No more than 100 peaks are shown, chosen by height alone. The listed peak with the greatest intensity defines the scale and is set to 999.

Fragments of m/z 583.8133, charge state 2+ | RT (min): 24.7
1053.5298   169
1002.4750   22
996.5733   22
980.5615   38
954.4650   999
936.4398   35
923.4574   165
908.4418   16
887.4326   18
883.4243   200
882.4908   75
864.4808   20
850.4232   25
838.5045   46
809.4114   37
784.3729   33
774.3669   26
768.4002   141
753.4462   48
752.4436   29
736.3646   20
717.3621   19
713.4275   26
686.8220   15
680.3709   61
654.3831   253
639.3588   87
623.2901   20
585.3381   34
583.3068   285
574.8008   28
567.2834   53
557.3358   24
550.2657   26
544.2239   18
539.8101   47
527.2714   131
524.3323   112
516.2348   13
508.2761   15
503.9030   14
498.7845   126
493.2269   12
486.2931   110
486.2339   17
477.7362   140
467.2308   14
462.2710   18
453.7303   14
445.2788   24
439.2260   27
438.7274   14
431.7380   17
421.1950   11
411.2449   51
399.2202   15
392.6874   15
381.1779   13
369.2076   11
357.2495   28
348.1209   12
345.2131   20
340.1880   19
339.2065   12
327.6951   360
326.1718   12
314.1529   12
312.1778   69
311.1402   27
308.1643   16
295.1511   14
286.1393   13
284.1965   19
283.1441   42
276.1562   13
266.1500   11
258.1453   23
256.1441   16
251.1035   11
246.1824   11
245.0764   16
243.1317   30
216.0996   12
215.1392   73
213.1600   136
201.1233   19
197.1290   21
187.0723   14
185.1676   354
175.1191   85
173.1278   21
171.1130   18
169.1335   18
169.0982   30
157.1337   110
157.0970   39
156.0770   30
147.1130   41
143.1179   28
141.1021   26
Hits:
1. IVADEDLVHR: confident
Elemental formula: C50H83N15O17; Precursor error: +2.5 ppm; Matched intensity: 47%; Bonds covered: 9 of 9; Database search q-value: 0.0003; Measured neutral mass: 1165.612 Da; Residues whose order the peaks leave open: none
Peaks accounted for: y1+ = 175.1191, y2+ = 312.1778, y3+ = 411.2449, y4+ = 524.3323, y5+ = 639.3588, y6+ = 768.4002, y7+ = 883.4243, y8+ = 954.4650, y8++ = 477.7362, y9+ = 1053.5298, y9++ = 527.2714, b2+ = 213.1600, b3+ = 284.1965, b4+ = 399.2202, y2-NH3+ = 295.1511, a2+ = 185.1676, prec-H2O++ = 574.8008, int(VA-CO) = 143.1179, int(VA) = 171.1130, int(AD) = 187.0723, int(DE) = 245.0764, int(VAD) = 286.1393

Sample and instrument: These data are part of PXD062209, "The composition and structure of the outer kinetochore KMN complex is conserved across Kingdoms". The sample originates from Arabidopsis thaliana. Arabidopsis cell cultures expressing GSrhino-tagged baits; GSrhino affinity pull-down, on-bead tryptic digestion; LC-MS/MS on Q Exactive; NSAF-based filtering against a control AP-MS dataset. The sample: material: cell suspension culture; extract: GSrhino affinity purification, on-bead digest. The digest was prepared with trypsin. The mass spectrometer used for acquisition was Q Exactive.